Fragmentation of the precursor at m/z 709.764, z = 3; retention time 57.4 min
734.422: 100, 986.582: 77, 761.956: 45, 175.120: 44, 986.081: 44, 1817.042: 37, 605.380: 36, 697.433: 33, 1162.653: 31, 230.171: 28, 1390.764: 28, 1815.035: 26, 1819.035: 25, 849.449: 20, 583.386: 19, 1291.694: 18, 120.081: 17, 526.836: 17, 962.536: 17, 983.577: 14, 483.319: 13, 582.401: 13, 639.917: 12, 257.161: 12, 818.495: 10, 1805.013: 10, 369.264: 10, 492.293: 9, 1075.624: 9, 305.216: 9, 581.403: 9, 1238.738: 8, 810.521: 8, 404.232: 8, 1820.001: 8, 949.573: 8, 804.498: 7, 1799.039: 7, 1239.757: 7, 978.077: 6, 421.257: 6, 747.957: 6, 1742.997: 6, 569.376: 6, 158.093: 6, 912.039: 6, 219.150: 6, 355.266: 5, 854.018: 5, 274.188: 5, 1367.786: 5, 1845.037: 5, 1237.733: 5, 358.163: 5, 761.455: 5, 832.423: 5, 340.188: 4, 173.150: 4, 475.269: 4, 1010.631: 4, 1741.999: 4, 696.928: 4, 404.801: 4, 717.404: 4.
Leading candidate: [TMTpro]-K[TMTpro]VESLLDELAFVR (prob. 99%)
Calculated monoisotopic mass: 2126.2596 Da | Backbone bonds with an ion: 12 of 12 | Protein: Alpha-internexin (Ina, P46660) | Position in protein: 216-228
Explained peaks: 175.120 -> y1, 274.188 -> y2, 421.257 -> y3, 492.293 -> y4, 605.380 -> y5, 734.422 -> y6, 849.449 -> y7, 962.536 -> y8, 1075.624 -> y9, 1162.653 -> y10, 1291.694 -> y11, 1390.764 -> y12, 369.264 -> b1(2+), 483.319 -> b3(2+), 526.836 -> b4(2+), 639.917 -> b6(2+), 697.433 -> b7(2+), 761.956 -> b8(2+), 818.495 -> b9(2+), 854.018 -> b10(2+), 158.093 -> y1-NH3, 257.161 -> y2-NH3, 404.232 -> y3-NH3, 475.269 -> y4-NH3, 832.423 -> y7-NH3, 358.163 -> internal LDE, 120.081 -> immonium F, 305.216 -> tag ion

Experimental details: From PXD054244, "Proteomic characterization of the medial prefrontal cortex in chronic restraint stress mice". Sample origin: Mus musculus. Sample conditions: material: medial prefrontal cortex. Proteins were cut into peptides with trypsin. Instrument = Orbitrap Fusion Lumos.